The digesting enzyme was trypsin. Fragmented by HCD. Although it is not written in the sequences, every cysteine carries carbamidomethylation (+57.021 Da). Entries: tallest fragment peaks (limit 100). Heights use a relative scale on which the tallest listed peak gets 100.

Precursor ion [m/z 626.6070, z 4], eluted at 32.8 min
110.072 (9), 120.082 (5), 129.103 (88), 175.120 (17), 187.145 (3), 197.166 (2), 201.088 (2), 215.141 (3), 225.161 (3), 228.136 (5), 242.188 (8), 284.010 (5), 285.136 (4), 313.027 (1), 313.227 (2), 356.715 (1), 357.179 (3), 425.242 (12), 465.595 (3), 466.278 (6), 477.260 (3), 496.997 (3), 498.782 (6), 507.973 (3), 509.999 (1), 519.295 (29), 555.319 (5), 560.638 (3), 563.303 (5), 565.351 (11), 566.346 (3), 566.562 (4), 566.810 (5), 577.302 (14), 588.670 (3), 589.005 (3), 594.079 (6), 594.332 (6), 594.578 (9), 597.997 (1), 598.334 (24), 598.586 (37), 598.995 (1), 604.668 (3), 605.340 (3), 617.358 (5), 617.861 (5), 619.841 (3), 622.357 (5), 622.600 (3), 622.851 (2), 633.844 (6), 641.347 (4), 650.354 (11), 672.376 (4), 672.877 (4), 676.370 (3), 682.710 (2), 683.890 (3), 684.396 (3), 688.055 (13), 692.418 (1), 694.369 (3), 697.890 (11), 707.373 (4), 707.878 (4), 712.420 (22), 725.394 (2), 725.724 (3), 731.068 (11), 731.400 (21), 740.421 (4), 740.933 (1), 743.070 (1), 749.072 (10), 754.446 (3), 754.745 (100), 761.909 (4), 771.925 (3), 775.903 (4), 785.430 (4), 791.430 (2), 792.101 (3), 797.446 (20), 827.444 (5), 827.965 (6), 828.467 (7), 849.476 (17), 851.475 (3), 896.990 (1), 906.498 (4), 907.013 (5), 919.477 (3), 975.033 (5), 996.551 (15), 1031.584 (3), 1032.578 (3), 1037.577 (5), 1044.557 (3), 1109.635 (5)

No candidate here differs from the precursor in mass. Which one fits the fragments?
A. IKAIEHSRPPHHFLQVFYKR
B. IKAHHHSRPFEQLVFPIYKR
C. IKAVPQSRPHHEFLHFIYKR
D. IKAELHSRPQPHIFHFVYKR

Option D: IKAELHSRPQPHIFHFVYKR. Tally of matched b and y ions: 18 for A, 8 for B, 7 for C and 28 for D.

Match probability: 99%
Peak assignments:
imm. H: 110.072
imm. F: 120.082
y1+: 175.120
internal AE: 201.088
b2-NH3+: 225.161
b2+: 242.188
internal FH: 285.136
b3+: 313.227
y5++: 356.715
y6++: 425.242
b12+++: 465.595
y3+: 466.278
y7++: 498.782
y8++: 555.319
y4+: 565.351
b15+++: 597.997
y19++++: 598.334
y19++++ 13C: 598.586
y14+++: 604.668
p-NH3++++: 622.357
y15+++: 650.354
y10++: 672.376
y10++ 13C: 672.877
y16+++: 688.055
b6+: 692.418
b12++: 697.890
y5+: 712.420
y17+++: 731.068
y17+++ 13C: 731.400
b13++: 754.446
y18+++: 754.745
y19+++: 797.446
b14++: 827.965
b14++ 13C: 828.467
y6+: 849.476
y14++: 906.498
y15++: 975.033
y7+: 996.551
y16++: 1031.584
y8+: 1109.635